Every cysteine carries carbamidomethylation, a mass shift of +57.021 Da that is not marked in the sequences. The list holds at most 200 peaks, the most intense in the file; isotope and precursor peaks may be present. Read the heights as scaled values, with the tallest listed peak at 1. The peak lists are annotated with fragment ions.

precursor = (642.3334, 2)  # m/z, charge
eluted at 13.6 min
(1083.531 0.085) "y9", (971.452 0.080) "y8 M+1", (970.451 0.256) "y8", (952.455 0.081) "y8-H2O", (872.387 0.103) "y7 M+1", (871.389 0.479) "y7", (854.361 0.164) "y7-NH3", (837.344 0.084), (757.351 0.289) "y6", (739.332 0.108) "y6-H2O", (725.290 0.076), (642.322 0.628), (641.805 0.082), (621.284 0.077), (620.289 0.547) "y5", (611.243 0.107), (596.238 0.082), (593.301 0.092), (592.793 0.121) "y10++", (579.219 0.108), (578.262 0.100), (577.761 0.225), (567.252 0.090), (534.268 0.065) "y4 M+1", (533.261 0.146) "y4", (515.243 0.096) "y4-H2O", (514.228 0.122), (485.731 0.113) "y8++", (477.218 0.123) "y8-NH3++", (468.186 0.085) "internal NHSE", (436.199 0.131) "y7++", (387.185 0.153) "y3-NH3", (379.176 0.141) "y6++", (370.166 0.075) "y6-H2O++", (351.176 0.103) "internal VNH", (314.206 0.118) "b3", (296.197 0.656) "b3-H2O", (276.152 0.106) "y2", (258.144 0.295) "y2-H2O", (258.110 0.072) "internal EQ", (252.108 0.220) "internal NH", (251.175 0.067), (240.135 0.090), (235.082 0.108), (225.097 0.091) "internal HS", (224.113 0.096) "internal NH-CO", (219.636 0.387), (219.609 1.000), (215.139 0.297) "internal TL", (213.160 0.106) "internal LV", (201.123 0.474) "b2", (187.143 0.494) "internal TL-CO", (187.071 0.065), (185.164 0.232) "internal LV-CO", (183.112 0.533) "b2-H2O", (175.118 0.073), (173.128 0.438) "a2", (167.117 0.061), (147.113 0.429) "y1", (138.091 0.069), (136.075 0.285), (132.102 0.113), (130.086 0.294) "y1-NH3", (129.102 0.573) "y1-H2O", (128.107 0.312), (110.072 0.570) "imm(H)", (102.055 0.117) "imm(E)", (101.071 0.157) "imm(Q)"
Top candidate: VTLVNHSEQEK
Est. probability: 99%
Precursor error: +0.4 ppm | Cleavage: one end was not made by the enzyme

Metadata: Enzyme used for proteolysis: trypsin. Mass spectrometer: Q Exactive HF. Fragmentation method: HCD.